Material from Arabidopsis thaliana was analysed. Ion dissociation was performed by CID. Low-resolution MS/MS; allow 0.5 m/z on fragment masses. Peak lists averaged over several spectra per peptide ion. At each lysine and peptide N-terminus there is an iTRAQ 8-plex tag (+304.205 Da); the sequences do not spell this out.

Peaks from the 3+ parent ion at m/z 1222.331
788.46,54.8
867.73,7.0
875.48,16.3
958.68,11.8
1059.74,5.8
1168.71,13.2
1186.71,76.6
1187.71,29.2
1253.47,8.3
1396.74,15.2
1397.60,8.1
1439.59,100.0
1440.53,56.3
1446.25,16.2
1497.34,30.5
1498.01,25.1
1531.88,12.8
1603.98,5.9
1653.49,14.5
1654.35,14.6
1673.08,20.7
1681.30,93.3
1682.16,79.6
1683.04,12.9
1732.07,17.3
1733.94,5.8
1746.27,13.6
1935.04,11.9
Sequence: VVGIDLGTTNSAVAAMEGGKPTIVTNAEGQR
Confidence: probable
Molecular formula: C142[13C]14H266N44[15N]2O52S | Theoretical neutral mass: 3663.9715 Da | Share of listed intensity explained: 39% | Cleavages seen: 10 of 30 | Stretches of unproven order: V1-D5, L6-G7, N10-V13, A14-E17, G18-I23, T25-E28, G29-Q30
Peak annotations: y14 1732.07; y22^2 1253.47; y26^2 1439.59; b5 788.46; b7 958.68; b8 1059.74; b13 1531.88; b23^2 1396.74; b24^2 1446.25; b28^2 1653.49; b30^2 1746.27; y11-17 1168.71; b29-18^2 1673.08